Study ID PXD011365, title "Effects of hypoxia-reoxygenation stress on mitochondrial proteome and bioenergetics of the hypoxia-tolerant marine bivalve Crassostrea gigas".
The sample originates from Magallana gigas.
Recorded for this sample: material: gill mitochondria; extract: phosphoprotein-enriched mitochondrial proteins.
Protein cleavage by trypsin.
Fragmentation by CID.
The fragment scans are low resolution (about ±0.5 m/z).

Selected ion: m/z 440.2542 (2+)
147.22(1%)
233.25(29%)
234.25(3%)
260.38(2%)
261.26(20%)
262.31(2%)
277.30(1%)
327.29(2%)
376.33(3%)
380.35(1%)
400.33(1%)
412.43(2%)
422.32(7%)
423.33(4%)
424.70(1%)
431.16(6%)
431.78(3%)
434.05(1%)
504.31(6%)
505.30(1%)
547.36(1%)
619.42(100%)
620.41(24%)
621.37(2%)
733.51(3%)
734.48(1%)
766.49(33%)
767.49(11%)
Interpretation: IFDMILK
How sure: 0.99
Intensity explained: 87%
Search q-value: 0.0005
Neutral mass: 878.494 Da
Ions assigned: y5 (619.42); y6 (766.49); a2 (233.25); b5 (620.41); b2 (261.26); y6 M+1 (767.49); y4 (504.31); b6 (733.51); b3 (376.33); y2 (260.38); b5 M+1 (621.37); b6 M+1 (734.48); y1 (147.22); y4 M+1 (505.30)